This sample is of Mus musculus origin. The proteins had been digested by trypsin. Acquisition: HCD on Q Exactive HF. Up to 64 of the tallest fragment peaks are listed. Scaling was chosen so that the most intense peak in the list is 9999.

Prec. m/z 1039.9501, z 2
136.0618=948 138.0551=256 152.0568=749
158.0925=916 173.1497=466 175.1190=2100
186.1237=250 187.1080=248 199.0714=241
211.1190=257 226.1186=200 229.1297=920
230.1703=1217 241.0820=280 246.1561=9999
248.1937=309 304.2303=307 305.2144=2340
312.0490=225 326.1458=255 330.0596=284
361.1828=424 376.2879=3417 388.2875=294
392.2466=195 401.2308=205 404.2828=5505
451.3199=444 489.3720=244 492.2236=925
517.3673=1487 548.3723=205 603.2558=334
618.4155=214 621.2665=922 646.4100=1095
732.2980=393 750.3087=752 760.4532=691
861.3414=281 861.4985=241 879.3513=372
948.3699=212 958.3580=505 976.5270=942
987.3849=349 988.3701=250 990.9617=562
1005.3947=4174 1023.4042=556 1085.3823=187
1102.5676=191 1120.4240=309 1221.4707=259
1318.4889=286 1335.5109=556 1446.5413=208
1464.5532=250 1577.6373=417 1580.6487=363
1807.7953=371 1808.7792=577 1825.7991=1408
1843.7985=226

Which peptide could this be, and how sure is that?
(+304.21)-VIENTDGS(+79.97)EEEMDAR (0.99)

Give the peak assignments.
y1-NH3 at 158.0925 | y1 at 175.1190 | y2-NH3 at 229.1297 | y2 at 246.1561 | whole tag at 305.2144 | y3 at 361.1828 | a1 at 376.2879 | b1 at 404.2828 | a2 at 489.3720 | y4 at 492.2236 | b2 at 517.3673 | y5-H2O at 603.2558 | a3 at 618.4155 | y5 at 621.2665 | b3 at 646.4100 | y6-H2O at 732.2980 | y6 at 750.3087 | b4 at 760.4532 | y7-H2O at 861.3414 | b5 at 861.4985 | y7 at 879.3513 | y8-H3PO4 at 948.3699 | b6 at 976.5270 | p-H3PO4++ at 990.9617 | y9-H3PO4 at 1005.3947 | b8-H3PO4 at 1102.5676 | y10-H3PO4 at 1120.4240 | y11-H3PO4 at 1221.4707 | y12-H3PO4 at 1335.5109 | y13-H3PO4 at 1464.5532 | y14-H3PO4 at 1577.6373

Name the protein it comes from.
Myosin-11 (Myh11, O08638), residues 1947 to 1961.

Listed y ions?
y1, y2, y3, y4, y5, y6 and y7.

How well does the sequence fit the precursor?
Theoretical m/z = 1039.9491, thus error = +1.0 ppm.